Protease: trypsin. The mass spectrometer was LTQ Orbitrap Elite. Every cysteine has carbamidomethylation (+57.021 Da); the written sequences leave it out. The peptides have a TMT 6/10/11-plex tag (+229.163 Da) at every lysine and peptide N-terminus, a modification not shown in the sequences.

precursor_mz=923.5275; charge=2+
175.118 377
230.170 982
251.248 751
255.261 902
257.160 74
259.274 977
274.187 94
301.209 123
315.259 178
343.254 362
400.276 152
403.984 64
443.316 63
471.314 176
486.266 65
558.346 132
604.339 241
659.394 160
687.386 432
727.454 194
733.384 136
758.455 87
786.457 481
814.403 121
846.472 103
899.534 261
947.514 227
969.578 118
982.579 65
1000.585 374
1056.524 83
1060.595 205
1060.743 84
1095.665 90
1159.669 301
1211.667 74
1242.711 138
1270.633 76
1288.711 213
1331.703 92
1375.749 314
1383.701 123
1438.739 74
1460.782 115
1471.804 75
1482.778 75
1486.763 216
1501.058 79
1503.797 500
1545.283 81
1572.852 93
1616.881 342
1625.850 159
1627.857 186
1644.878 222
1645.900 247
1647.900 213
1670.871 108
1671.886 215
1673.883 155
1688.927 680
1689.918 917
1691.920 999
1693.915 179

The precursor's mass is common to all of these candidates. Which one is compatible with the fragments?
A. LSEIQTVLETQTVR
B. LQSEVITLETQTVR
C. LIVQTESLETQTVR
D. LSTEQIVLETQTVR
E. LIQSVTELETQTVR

B, namely LQSEVITLETQTVR. The b and y ions that match come to 11 for A, 21 for B, 11 for C, 11 for D and 11 for E.

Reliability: secure
Peak identities: 230.17 (intact tag), 1503.80 (y13), 786.46 (b5), 687.39 (b4), 175.12 (y1), 1000.59 (b7), 343.25 (b1), 1375.75 (y12), 1159.67 (y10), 899.53 (b6), 604.34 (y5), 947.51 (y8), 1486.76 (y13-NH3), 1288.71 (y11), 1060.60 (y9), 315.26 (a1), 471.31 (b2), 659.39 (a4), 1242.71 (b9), 733.38 (y6), 558.35 (b3), 846.47 (y7), 274.19 (y2), 1572.85 (b12), 1095.67 (b8-H2O), 758.46 (a5), 1471.80 (b11), 257.16 (y2-NH3), 982.58 (b7-H2O), 486.27 (y4-NH3), 443.32 (a2)